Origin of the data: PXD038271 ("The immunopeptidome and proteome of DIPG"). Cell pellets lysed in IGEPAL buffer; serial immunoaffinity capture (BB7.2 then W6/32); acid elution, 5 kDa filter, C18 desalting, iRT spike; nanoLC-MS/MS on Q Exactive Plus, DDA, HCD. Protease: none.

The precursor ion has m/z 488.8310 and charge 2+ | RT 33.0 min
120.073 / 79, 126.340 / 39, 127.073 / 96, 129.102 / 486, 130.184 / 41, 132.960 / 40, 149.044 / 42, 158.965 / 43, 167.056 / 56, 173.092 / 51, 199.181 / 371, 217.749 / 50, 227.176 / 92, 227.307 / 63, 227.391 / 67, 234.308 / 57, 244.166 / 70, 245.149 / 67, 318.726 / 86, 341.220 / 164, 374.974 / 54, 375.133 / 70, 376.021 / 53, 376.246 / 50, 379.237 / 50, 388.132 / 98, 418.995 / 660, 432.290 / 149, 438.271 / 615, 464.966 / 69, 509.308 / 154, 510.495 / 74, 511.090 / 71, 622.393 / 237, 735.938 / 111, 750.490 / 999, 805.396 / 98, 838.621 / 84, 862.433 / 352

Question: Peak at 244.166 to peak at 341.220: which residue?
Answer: The gap equals 97.054 and corresponds to proline (P), which has a residue mass of 97.053.

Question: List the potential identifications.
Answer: IIKLAPPPK, firm

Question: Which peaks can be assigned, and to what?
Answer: 129.102 -> y1-H2O | 199.181 -> a2 | 227.176 -> b2 | 244.166 -> y2 | 318.726 -> b6 2+ | 341.220 -> y3 | 379.237 -> int LAPP | 432.290 -> y8 2+ | 438.271 -> y4 | 509.308 -> y5 | 622.393 -> y6 | 750.490 -> y7